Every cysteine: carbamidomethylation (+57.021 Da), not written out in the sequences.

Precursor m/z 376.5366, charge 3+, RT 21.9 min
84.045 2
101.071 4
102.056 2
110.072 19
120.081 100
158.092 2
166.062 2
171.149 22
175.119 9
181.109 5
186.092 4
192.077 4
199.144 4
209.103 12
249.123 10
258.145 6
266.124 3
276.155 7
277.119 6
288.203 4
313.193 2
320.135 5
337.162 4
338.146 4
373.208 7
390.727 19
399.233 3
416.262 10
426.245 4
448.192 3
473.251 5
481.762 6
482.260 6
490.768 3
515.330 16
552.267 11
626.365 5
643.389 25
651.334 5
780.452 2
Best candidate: FEAHQVQIR
Confidence in the match: 99%
Also possible: none
Monoisotopic mass: 1126.5883 Da
Error: -0.3 ppm
Explained intensity: 78%
Protein: Small ribosomal subunit protein bS1 (rpsA, Q0RPU6)
Species: Frankia alni
Measured neutral mass: 1126.588 Da
Stretches of unproven order: none
Fragment ions: 84.045 -> immonium E-H2O, 101.071 -> immonium Q, 102.056 -> immonium E, 110.072 -> immonium H, 120.081 -> immonium F, 158.092 -> y1-NH3, 175.119 -> y1, 181.109 -> internal-AH-CO, 209.103 -> internal-AH, 249.123 -> a2, 266.124 -> internal-HQ, 277.119 -> b2, 288.203 -> y2, 320.135 -> internal-EAH-H2O, 337.162 -> internal-AHQ, 338.146 -> internal-EAH, 390.727 -> y6++, 399.233 -> y3-NH3, 416.262 -> y3, 426.245 -> y7++, 481.762 -> y8-H2O++, 482.260 -> y8-H2O++ isotope, 490.768 -> y8++, 515.330 -> y4, 626.365 -> y5-NH3, 643.389 -> y5, 780.452 -> y6

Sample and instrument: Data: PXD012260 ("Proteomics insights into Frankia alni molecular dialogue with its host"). The biological source of the sample is Frankia alni ACN14a. Experimental condition: strain: ACN14a. Peptides were generated by digestion with trypsin. Instrument | Q Exactive.